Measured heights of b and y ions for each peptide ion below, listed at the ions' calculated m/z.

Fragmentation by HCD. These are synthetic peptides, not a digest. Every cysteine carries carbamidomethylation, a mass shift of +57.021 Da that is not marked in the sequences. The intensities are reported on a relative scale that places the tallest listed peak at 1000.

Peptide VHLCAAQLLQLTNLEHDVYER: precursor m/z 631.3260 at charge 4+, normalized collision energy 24
175.119 50 = y1; 237.135 20 = b2;
291.147 40 = b5²⁺; 326.665 90 = b6²⁺;
350.219 40 = b3; 390.695 300 = b7²⁺;
409.693 40 = y6²⁺; 447.237 380 = b8²⁺;
467.225 30 = y3; 503.779 140 = b9²⁺;
506.251 30 = y12³⁺; 530.757 20 = y8²⁺;
543.946 110 = y13³⁺; 566.293 50 = y4;
567.808 80 = b10²⁺; 581.286 110 = b5;
581.641 30 = y14³⁺; 587.778 110 = y9²⁺;
624.350 20 = b11²⁺; 638.302 570 = y10²⁺;
652.324 140 = b6; 681.320 40 = y5;
694.844 640 = y11²⁺; 758.873 1000 = y12²⁺;
780.382 690 = b7; 783.395 20 = b20³⁺;
815.415 630 = y13²⁺; 818.379 40 = y6;
871.957 270 = y14²⁺; 893.466 500 = b8;
935.987 20 = y15²⁺; 947.422 60 = y7;
1006.550 90 = b9; 1134.609 40 = b10;
1174.549 30 = y9; 1275.596 30 = y10

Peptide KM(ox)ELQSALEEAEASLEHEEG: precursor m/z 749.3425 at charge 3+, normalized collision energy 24
402.700 200 = b7²⁺; 459.242 200 = b8²⁺;
471.183 300 = y4; 523.763 600 = b9²⁺;
588.284 900 = b10²⁺; 600.226 400 = y5;
623.803 700 = b11²⁺; 646.323 500 = b5;
688.324 700 = b12²⁺; 713.310 300 = y6;
723.843 500 = b13²⁺; 733.355 100 = b6;
767.359 200 = b14²⁺; 800.342 1000 = y7;
804.392 600 = b7; 871.379 800 = y8;
888.422 200 = b16²⁺; 917.476 500 = b8;
956.951 200 = b17²⁺; 1000.422 600 = y9;
1021.473 200 = b18²⁺; 1046.519 300 = b9;
1071.459 400 = y10; 1175.561 100 = b10;
1200.501 200 = y11

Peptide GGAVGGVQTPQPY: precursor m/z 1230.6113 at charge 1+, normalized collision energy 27
182.081 20 = y1; 186.087 10 = b3;
279.134 650 = y2; 285.156 60 = b4;
342.177 80 = b5; 399.199 120 = b6;
407.193 40 = y3; 498.267 280 = b7;
504.245 970 = y4; 605.293 450 = y5;
626.326 200 = b8; 727.373 1000 = b9;
733.352 160 = y6; 824.426 50 = b10;
832.420 20 = y7; 889.441 30 = y8;
946.463 70 = y9; 952.485 400 = b11;
1045.531 30 = y10; 1049.537 30 = b12;
1116.568 10 = y11

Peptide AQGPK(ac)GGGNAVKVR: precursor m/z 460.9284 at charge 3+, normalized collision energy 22
200.103 190 = b2; 257.124 30 = b3;
402.282 10 = y3; 429.251 60 = y9²⁺;
514.304 10 = y10²⁺; 562.830 130 = y11²⁺;
591.341 1000 = y12²⁺; 857.495 20 = y9

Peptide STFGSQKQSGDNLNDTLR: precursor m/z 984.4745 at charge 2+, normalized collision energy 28
389.251 667 = y3; 736.362 333 = b7;
816.900 333 = y15²⁺; 845.448 667 = y7;
864.421 333 = b8; 890.435 667 = y16²⁺;
1017.496 333 = y9; 1104.528 1000 = y10;
1123.501 333 = b11; 1232.587 667 = y11;
1360.682 333 = y12

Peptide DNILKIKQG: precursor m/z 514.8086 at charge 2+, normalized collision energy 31
204.098 170 = y2; 230.077 1000 = b2;
332.193 220 = y3; 343.161 420 = b3;
400.274 90 = y7²⁺; 445.277 180 = y4;
456.245 130 = b4; 457.295 130 = y8²⁺;
573.372 290 = y5; 686.456 490 = y6;
697.424 230 = b6; 799.540 120 = y7;
825.519 90 = b7

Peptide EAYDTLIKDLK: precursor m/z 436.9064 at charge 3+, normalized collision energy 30
147.113 340 = y1; 201.087 50 = b2;
252.163 40 = y4²⁺; 260.197 1000 = y2;
365.247 110 = y6²⁺; 375.224 130 = y3;
415.771 260 = y7²⁺; 473.284 630 = y8²⁺;
503.319 290 = y4; 554.816 490 = y9²⁺;
590.335 40 = y10²⁺; 616.403 440 = y5;
729.487 210 = y6; 830.535 190 = y7;
945.562 160 = y8

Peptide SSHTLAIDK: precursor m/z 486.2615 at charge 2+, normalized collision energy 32
147.113 600 = y1; 175.071 90 = b2;
262.140 830 = y2; 312.130 290 = b3;
375.224 220 = y3; 399.229 1000 = y7²⁺;
413.178 290 = b4; 442.745 230 = y8²⁺;
446.261 290 = y4; 526.262 180 = b5;
559.345 310 = y5; 597.299 530 = b6;
660.393 810 = y6; 710.383 70 = b7;
797.452 180 = y7; 825.410 80 = b8;
884.484 10 = y8

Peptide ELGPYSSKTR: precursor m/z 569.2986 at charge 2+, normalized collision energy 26
175.119 30 = y1; 243.134 80 = b2;
276.167 40 = y2; 300.155 20 = b3;
404.262 20 = y3; 419.725 270 = y7²⁺;
448.235 1000 = y8²⁺; 491.294 80 = y4;
504.777 170 = y9²⁺; 578.326 170 = y5;
741.389 50 = y6; 838.442 130 = y7;
895.463 350 = y8

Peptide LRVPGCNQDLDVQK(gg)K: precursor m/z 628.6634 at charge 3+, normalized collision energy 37
147.113 1000 = y1; 262.171 90 = b5²⁺;
270.192 430 = b2; 369.261 510 = b3;
389.251 570 = y2; 399.208 100 = b7²⁺;
463.237 100 = b8²⁺; 517.309 210 = y3;
523.335 430 = b5; 577.293 360 = b10²⁺;
616.378 370 = y4; 683.366 430 = b6;
731.405 520 = y5; 748.370 200 = b13²⁺;
797.409 400 = b7; 844.489 200 = y6;
925.467 80 = b8; 959.516 140 = y7;
1040.494 380 = b9; 1268.605 110 = b11